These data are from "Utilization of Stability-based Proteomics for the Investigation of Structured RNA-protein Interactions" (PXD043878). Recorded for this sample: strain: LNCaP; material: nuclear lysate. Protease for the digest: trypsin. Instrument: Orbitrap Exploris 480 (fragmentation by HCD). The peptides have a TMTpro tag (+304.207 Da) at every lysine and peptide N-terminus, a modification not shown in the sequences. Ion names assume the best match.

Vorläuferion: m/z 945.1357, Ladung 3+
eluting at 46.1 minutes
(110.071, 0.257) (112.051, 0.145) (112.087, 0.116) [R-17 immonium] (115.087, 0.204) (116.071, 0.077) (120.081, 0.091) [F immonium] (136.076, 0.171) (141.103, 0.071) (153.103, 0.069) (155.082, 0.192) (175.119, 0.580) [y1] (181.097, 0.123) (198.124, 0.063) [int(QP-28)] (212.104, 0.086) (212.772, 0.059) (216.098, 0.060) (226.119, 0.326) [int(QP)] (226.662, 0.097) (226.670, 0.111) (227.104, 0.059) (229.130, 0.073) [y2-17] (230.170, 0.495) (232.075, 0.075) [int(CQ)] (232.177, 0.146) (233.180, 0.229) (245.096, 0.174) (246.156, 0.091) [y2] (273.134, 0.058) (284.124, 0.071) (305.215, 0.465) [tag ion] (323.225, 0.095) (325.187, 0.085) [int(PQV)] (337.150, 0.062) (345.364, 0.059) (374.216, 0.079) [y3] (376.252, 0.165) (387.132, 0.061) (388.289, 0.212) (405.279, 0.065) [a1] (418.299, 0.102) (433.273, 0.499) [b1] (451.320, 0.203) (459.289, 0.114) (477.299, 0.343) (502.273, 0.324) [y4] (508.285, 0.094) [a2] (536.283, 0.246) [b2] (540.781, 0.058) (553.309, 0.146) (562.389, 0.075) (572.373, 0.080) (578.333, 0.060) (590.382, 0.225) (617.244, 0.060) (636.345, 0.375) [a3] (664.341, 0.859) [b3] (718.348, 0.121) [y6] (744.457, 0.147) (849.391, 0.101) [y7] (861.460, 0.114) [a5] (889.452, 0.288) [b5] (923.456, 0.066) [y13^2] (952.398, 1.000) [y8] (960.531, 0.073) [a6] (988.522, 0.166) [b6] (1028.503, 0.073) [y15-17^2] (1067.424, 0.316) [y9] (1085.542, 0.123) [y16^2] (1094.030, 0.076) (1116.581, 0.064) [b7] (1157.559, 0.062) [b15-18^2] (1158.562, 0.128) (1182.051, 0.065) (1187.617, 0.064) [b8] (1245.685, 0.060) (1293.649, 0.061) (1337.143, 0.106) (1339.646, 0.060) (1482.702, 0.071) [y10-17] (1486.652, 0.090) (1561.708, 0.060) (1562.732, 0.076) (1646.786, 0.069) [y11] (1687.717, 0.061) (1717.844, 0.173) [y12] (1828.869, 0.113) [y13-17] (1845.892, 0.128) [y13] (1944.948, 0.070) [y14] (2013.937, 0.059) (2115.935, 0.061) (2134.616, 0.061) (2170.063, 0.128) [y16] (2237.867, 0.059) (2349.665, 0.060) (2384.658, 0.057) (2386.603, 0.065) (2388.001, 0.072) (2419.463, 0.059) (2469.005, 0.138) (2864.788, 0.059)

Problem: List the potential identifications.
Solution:
1) QCQPQVQAFKDCMSEQQAR, probability 0.99

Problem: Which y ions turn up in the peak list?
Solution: y1, y2, y3, y4, y6, y7, y8, y9, y11, y12, y13, y14 and y16.

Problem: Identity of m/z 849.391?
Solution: m/z 849.391 represents y7, namely the last 7 residues (MSEQQAR), charge 1+.

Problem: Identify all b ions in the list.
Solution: b1, b2, b3, b5, b6, b7 and b8.

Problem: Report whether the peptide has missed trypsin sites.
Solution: Yes, 1; the enzyme did not cut after K10.